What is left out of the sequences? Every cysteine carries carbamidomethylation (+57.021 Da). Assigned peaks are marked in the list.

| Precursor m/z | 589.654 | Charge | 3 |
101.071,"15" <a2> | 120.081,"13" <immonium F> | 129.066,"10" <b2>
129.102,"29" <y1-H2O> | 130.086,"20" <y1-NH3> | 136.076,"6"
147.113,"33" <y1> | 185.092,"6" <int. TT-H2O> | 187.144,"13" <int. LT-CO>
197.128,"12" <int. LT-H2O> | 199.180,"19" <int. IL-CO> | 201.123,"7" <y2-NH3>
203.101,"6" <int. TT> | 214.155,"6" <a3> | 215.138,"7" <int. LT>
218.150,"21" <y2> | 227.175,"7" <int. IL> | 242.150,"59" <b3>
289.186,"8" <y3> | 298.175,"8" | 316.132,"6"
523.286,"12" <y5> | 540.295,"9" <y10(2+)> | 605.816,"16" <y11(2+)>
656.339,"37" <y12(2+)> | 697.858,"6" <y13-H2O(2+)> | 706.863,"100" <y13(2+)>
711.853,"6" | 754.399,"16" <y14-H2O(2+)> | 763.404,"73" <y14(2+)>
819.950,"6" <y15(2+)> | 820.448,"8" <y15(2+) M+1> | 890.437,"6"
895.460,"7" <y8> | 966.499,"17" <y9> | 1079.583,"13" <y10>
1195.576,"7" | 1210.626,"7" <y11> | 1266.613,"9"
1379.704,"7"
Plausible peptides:
1. GAILTTMLATRN[Deamidated]FSAAK [98%]
Bond coverage: 12 of 16
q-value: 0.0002
Neutral mass: 1765.940 Da
Order not shown by the fragments: G1-A2, T10-N12, F13-S14

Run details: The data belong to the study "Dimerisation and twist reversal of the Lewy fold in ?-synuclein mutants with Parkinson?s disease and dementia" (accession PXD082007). Sample source (organism): Homo sapiens. Sample conditions: material: brain; extract: sarkosyl-insoluble fraction; clinical group: Parkinson's disease; method: label-free LC-MS/MS, Q Exactive Plus. Protein digestion was performed with trypsin. Fragmentation: HCD.